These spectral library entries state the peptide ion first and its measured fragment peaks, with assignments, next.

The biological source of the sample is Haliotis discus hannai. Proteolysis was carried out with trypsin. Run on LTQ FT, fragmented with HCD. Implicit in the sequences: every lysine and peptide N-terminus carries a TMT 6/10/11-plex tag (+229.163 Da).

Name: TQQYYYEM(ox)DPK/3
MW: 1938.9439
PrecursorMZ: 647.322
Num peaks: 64
136.0757 71 imm. Y
167.0814 3
171.0762 4
175.1188 9
176.1595 4
188.1593 3
195.0761 4
199.0711 3
213.0867 3 int(DP)
221.1394 3
230.1700 47 cleaved tag
237.1676 5 y2(2+)
248.1805 11
259.0743 5
263.0691 3 int(M(ox)D)
265.1181 4 int(YE-28)
277.1624 3
293.1128 4 int(YE)
299.1386 6
304.1292 3
331.2175 5 b1
344.2129 3
360.1987 3
374.1014 3
376.2753 43 y1
386.2593 3
401.2789 3
416.2335 4
431.2449 3
447.2301 5
459.2760 12 b2
472.3247 4
473.3281 100 y2
476.3028 6
501.2085 3
529.3176 3
532.2918 4
539.3387 10
540.3419 13
559.3399 7 a3
576.2728 9
587.3343 40 b3
610.3755 10
611.3791 13
628.3409 3
644.3439 12
660.3495 3
661.3538 4
671.3915 3 y4-64
689.3568 11
722.4025 12 a4
745.3910 4
750.3970 32 b4
775.3769 5
776.3804 8
777.3831 9
826.4158 3
874.4341 5
885.4658 6 a5
904.4205 4
905.4226 7
906.4250 10
913.4602 16 b5
1076.5201 3 b6
Reliability: confident, 99%